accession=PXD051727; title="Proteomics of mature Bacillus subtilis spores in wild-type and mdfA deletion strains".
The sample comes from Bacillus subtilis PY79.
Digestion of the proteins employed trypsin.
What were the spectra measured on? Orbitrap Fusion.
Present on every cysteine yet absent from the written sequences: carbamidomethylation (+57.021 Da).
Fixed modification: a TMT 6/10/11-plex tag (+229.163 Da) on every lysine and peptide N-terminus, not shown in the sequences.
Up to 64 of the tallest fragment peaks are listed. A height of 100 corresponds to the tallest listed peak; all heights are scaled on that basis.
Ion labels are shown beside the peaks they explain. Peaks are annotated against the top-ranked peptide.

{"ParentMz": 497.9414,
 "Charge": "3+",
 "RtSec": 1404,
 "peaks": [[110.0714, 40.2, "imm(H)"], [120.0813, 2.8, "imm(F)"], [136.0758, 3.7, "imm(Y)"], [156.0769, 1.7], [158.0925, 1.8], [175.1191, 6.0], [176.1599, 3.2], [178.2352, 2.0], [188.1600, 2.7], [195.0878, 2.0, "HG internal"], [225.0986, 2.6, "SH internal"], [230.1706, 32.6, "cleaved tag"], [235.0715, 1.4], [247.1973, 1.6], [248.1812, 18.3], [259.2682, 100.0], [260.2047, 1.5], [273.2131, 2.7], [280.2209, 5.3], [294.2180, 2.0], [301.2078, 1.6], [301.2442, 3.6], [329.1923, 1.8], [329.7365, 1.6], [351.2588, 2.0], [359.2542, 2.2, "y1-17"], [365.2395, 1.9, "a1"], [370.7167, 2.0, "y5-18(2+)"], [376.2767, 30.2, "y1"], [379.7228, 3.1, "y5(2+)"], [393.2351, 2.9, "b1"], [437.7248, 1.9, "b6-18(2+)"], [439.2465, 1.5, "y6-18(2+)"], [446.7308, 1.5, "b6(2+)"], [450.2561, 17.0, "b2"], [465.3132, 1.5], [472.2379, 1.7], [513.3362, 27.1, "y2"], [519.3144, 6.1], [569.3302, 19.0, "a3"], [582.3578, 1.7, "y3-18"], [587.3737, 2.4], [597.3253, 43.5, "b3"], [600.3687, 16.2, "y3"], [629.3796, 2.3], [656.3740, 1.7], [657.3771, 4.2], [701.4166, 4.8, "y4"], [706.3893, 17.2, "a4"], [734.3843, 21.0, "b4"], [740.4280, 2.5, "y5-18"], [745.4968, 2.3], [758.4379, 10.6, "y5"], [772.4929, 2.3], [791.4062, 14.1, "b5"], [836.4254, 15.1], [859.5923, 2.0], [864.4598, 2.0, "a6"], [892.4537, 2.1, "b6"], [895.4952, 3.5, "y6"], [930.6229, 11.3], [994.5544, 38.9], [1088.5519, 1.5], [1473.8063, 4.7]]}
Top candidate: YGFHGTSHK
How sure: near certain
Molecular formula: C63[13C]8H104N16[15N]2O17 | Theoretical neutral mass: 1490.8036 Da | Cleavages seen: 8 of 8 | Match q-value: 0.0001 | Protein: Acetate kinase (ackA, P37877) | Location: 175-183 | Organism: Bacillus subtilis | Stretches of unproven order: none